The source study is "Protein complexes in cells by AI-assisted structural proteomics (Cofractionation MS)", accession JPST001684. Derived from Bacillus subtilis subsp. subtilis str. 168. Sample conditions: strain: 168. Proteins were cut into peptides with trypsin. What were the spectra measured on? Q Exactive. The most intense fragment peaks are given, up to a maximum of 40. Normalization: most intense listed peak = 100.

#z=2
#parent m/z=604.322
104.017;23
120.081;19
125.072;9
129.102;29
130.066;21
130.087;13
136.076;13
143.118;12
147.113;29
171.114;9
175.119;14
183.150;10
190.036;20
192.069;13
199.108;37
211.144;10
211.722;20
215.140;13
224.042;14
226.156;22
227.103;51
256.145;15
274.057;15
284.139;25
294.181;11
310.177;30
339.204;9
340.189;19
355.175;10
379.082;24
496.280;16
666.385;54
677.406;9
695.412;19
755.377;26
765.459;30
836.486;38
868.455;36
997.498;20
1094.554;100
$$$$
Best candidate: IPELGFQEFK - 99%
Mods: none; Chemical formula: C58H86N12O16; Intensity explained: 36%; Backbone bonds with an ion: 6 of 9; From protein: N-acetyldiaminopimelate deacetylase (ykuR, O34916); Protein positions: 16-25; Species: Bacillus subtilis; Precursor neutral mass: 1206.629 Da
Ion assignments: 120.081 = immonium F, 129.102 = y1-H2O, 130.087 = y1-NH3, 147.113 = y1, 183.150 = a2, 211.144 = b2, 294.181 = y2, 340.189 = b3, 755.377 = y6, 868.455 = y7, 997.498 = y8, 1094.554 = y9